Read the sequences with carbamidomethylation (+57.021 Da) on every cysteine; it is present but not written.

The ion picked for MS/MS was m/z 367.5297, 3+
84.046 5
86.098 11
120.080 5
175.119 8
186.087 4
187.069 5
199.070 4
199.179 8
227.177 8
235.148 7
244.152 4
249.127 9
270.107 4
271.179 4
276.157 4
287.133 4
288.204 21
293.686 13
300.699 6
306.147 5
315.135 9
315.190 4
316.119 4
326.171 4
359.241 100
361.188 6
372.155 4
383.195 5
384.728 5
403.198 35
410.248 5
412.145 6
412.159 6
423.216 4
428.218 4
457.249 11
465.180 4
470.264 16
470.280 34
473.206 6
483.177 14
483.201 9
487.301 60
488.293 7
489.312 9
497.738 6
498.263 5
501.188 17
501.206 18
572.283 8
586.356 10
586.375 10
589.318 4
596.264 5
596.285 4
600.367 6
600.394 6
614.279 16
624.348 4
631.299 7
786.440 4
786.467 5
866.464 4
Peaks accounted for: y1+ +R = 175.119 | y2+ +L = 288.204 | y3+ +A = 359.241 | y4+ +Q = 487.301 | y4++ = 244.152 | y5+ +L = 600.394 | y5++ = 300.699 | y7+ +GE = 786.440 | b3+ +GGA = 186.087 | b4+ +E = 315.135 | b5+ +G = 372.155 | b6+ +E = 501.188 | b7+ +L = 614.279 | y2-NH3+ = 271.179 | y4-NH3+ = 470.280 | y7-H2O++ = 384.728 | b6-H2O+ = 483.177 | b7-H2O+ = 596.264 | internal-GELQ = 428.218 | immonium L/I = 86.098
Peptide: GGAEGELQALR (99%)
PTMs: none
Backbone bonds with an ion: 8 of 10
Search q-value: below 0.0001
Protein: Plectin (PLEC, Q15149)
Position in protein: 1606-1616
Observed mass: 1099.567 Da
Order taken from the database: G1-A3

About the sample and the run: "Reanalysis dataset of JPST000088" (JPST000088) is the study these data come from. Sampled organism(s): Homo sapiens. Cleavage enzyme: trypsin. The data come from TripleTOF 5600.